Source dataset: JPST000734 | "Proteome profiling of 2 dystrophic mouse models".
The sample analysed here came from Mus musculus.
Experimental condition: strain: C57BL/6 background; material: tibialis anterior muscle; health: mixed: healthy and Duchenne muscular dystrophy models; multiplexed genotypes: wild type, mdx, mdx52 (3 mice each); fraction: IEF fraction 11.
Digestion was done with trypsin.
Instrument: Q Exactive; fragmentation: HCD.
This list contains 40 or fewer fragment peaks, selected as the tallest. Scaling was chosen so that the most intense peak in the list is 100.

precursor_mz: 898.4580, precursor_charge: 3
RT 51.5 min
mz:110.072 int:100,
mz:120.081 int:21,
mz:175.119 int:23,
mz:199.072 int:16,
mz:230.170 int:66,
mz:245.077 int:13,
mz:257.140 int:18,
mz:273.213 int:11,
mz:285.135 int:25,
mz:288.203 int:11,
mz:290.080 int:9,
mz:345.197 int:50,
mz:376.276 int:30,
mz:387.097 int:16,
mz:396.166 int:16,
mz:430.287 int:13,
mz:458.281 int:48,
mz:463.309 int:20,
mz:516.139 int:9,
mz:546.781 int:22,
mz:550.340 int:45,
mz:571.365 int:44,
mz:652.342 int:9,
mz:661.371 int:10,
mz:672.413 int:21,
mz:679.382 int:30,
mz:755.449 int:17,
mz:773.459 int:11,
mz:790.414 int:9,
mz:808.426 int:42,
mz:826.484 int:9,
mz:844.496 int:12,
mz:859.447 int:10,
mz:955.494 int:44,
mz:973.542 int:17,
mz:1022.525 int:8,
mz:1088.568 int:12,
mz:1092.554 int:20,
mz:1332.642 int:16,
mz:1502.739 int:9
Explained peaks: imm H = 110.072; whole tag = 230.170; b1 = 345.197; b2 = 458.281; y3 = 550.340; y6 = 955.494; b3 = 571.365; y5 = 808.426; y4 = 679.382; y1 = 376.276; int(HF) = 285.135; y7++ = 546.781; imm F = 120.081; b4 = 672.413; y2 = 463.309; y7 = 1092.554; int(HF-CO) = 257.140; b7 = 973.542; b5-H2O = 755.449; b10 = 1332.642; int(ED) = 245.077; a2 = 430.287; b6 = 844.496; b8 = 1088.568; b5 = 773.459; y4-H2O = 661.371; y5-H2O = 790.414; b6-H2O = 826.484; b12 = 1502.739
Suggested sequence: [+229.1629]-DIITTAEDEDLGVHFEESSK[+229.1629] (prob. 99%)
Modified residues: a TMT 6/10/11-plex tag on the N-terminus and a TMT 6/10/11-plex tag on K20
Elemental formula: C111[13C]8H187N25[15N]2O43
Monoisotopic mass: 2692.3485 Da
Precursor mass error: +1.4 ppm
Matched intensity: 85%
Bonds covered: 17 of 19
Protein's organism: Mus musculus
Observed mass: 2692.352 Da